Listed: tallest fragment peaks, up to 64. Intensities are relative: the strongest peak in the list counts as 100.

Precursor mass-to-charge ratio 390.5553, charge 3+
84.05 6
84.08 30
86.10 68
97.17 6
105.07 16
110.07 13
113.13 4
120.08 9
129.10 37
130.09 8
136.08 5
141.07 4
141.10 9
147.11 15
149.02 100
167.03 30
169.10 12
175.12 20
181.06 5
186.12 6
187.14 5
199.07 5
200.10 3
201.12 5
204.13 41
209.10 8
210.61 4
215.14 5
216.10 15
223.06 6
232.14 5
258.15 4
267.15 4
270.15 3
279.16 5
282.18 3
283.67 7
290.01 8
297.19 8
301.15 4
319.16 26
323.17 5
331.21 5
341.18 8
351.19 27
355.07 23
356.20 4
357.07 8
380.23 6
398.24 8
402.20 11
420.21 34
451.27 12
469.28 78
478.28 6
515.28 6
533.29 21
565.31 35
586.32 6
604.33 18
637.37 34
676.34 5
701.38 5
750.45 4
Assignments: y1 +K at 147.11; y2 +G at 204.13; y3 +N[Deamidated] at 319.16; y4 +T at 420.21; y4++ at 210.61; y5 +L at 533.29; y5++ at 267.15; y6 +A at 604.33; y7 +P at 701.38; y7++ at 351.19; b3 +KPA at 297.19; b4 +T at 398.24; b5 +A at 469.28; b6++ +P at 283.67; b7 +A at 637.37; b8 +L at 750.45; y1-H2O at 129.10; y1-NH3 at 130.09; y2-H2O at 186.12; y3-H2O at 301.15; y4-H2O at 402.20; y5-H2O at 515.28; y5-H2O++ at 258.15; y6-H2O at 586.32; b2-NH3++ at 105.07; b4-H2O at 380.23; b5-H2O at 451.27; internal PA-CO at 141.10; internal PA at 169.10; internal LT-CO at 187.14; internal LT at 215.14; internal PAT at 270.15; internal PAL at 282.18; internal PATA at 341.18; immonium K-NH3 at 84.08; immonium L/I at 86.10
Putative IDs:
1) KPATAPALTN[Deamidated]GK (prob. 99%)
Precursor mass error: -1.0 ppm
Intensity explained: 63%
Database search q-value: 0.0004
Protein match: Nopp140, isoform E (Nopp140, M9PFZ1)
Location: 84-95
Species: Drosophila melanogaster
Observed mass: 1168.644 Da

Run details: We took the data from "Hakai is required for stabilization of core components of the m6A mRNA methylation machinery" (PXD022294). Taxon: Drosophila melanogaster. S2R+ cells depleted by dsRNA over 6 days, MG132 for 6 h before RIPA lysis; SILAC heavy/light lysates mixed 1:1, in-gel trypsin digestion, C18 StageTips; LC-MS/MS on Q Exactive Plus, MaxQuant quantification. Experimental condition: strain: S2R+; material: cells; genotype: control knockdown (lacZ dsRNA). The protein sample was treated with trypsin for digestion. The peptide ions were fragmented by HCD; the mass spectrometer was Q Exactive Plus.